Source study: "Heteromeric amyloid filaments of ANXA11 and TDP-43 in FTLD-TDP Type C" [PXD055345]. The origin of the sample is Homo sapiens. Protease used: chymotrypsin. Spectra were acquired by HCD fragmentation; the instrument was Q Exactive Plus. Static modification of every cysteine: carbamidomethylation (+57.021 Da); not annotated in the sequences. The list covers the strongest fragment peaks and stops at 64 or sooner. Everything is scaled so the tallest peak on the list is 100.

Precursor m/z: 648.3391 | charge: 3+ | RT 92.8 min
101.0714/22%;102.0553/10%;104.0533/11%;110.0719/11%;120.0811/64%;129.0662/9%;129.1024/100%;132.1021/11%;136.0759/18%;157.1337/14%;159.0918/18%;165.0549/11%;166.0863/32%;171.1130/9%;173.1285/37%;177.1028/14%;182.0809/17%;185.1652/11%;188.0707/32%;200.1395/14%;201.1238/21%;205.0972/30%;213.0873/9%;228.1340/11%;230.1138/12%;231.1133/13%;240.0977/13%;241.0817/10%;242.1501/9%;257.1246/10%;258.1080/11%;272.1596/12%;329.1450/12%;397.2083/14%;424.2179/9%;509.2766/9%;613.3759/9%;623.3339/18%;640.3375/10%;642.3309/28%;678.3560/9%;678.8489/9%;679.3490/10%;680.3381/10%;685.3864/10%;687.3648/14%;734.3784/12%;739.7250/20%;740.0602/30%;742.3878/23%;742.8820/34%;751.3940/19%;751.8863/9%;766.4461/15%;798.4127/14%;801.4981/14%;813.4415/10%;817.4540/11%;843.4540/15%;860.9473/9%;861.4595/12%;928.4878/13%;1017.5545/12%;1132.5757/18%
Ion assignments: y1 +W 205.0972; y8 1017.5545; y8++ 509.2766; y9 +D 1132.5757; y10++ +L 623.3339; y11++ +Q 687.3648; y12++ +Q 751.3940; y14++ +AI 843.4540; b2 +QE 258.1080; b3 +A 329.1450; y7-H2O 928.4878; y11-H2O++ 678.3560; y11-NH3++ 678.8489; y12-H2O++ 742.3878; y12-NH3++ 742.8820; b2-H2O 240.0977; b2-NH3 241.0817; b4-H2O 424.2179; b6-H2O 680.3381; b15-H2O++ 860.9473; b15-NH3++ 861.4595; a1 101.0714; a2 230.1138; parent-H2O+++ 642.3309; imm. E 102.0553; imm. W 159.0918; y11-NH3++ M+1 679.3490
Candidate sequences:
  QEAIQQLDAELRNTKW (firm)
Molecular formula: C84H135N25O28 | Backbone bonds with an ion: 8 of 15 | From protein: Neurofilament heavy polypeptide (NEFH, P12036) | Protein positions: 361-376 | Taxon: Homo sapiens | Precursor neutral mass: 1941.995 Da | Order not fixed by the main ion series: Q1-E2, A9-K15